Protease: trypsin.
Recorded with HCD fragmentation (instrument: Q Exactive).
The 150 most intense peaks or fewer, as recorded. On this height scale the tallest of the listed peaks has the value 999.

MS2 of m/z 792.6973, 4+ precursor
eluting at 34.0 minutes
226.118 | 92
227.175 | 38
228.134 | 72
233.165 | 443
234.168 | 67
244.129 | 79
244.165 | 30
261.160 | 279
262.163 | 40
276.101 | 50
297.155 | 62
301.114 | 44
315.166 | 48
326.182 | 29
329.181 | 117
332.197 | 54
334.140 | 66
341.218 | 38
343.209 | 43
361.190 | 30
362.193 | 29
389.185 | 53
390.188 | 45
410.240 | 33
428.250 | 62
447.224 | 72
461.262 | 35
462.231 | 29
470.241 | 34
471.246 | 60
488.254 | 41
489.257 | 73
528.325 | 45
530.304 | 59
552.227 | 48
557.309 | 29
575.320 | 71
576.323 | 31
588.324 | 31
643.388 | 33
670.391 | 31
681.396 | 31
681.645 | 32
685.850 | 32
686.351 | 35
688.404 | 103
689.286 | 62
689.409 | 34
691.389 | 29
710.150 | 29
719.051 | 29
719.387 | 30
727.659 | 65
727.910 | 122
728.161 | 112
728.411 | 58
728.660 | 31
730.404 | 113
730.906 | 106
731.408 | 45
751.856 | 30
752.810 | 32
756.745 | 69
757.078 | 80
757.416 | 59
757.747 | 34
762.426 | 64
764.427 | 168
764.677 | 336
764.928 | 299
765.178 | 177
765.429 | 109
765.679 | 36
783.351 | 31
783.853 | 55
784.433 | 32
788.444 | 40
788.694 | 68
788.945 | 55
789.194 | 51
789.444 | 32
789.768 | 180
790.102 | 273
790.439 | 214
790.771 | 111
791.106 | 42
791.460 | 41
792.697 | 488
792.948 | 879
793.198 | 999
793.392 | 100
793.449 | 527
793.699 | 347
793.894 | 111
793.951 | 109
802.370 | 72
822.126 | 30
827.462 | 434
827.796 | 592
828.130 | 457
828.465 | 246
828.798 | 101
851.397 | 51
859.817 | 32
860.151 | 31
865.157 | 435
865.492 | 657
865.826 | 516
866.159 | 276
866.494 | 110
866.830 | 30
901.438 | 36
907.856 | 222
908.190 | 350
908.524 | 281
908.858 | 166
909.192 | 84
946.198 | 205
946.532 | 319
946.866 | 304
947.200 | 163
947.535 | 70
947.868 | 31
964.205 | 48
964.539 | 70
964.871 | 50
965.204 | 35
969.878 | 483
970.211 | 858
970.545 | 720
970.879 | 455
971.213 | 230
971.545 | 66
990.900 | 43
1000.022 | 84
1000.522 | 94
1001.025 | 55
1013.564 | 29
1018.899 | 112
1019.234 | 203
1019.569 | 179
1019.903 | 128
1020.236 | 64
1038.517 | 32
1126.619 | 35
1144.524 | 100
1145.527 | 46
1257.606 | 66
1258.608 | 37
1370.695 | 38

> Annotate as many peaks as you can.
  226.118 internal-PQ
  227.175 internal-LI
  233.165 a2
  234.168 a2 isotope
  244.129 internal-DK
  261.160 b2
  262.163 b2 isotope
  315.166 internal-ADK
  326.182 y3-NH3
  332.197 b3
  334.140 internal-FAD
  343.209 y3
  428.250 internal-ADKL
  447.224 b4
  462.231 internal-FADK
  528.325 y5
  557.309 b5-H2O
  575.320 b5
  576.323 b5 isotope
  670.391 b6-H2O
  688.404 b6
  689.409 b6 isotope
  691.389 y6
  719.051 y19+++
  719.387 y19+++ isotope
  727.659 y26++++
  727.910 y26++++ isotope
  728.161 y26++++ 2nd isotope
  728.411 y26++++ 3rd isotope
  730.404 y13++
  730.906 y13++ isotope
  731.408 y13++ 2nd isotope
  756.745 y20+++
  757.078 y20+++ isotope
  757.416 y20+++ 2nd isotope
  757.747 y20+++ 3rd isotope
  762.426 y7
  764.427 y27++++
  764.677 y27++++ isotope
  764.928 y27++++ 2nd isotope
  765.178 y27++++ 3rd isotope
  788.444 prec-NH3++++
  788.694 prec-NH3++++ isotope
  788.945 prec-NH3++++ 2nd isotope
  789.194 prec-NH3++++ 3rd isotope
  789.768 y21+++
  790.102 y21+++ isotope
  790.439 y21+++ 2nd isotope
  790.771 y21+++ 3rd isotope
  792.697 prec++++
  792.948 prec++++ isotope
  793.198 prec++++ 2nd isotope
  793.449 prec++++ 3rd isotope
  827.462 y22+++
  827.796 y22+++ isotope
  828.130 y22+++ 2nd isotope
  828.465 y22+++ 3rd isotope
  865.157 y23+++
  865.492 y23+++ isotope
  865.826 y23+++ 2nd isotope
  866.159 y23+++ 3rd isotope
  907.856 y24+++
  908.190 y24+++ isotope
  908.524 y24+++ 2nd isotope
  908.858 y24+++ 3rd isotope
  946.198 y25+++
  946.532 y25+++ isotope
  946.866 y25+++ 2nd isotope
  947.200 y25+++ 3rd isotope
  969.878 y26+++
  970.211 y26+++ isotope
  970.545 y26+++ 2nd isotope
  970.879 y26+++ 3rd isotope
  1000.022 y18++
  1000.522 y18++ isotope
  1001.025 y18++ 2nd isotope
  1018.899 y27+++
  1019.234 y27+++ isotope
  1019.569 y27+++ 2nd isotope
  1019.903 y27+++ 3rd isotope

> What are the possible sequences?
IFADKLIVIRPQGQEGREILEAYGKPAR
Match confidence: 99%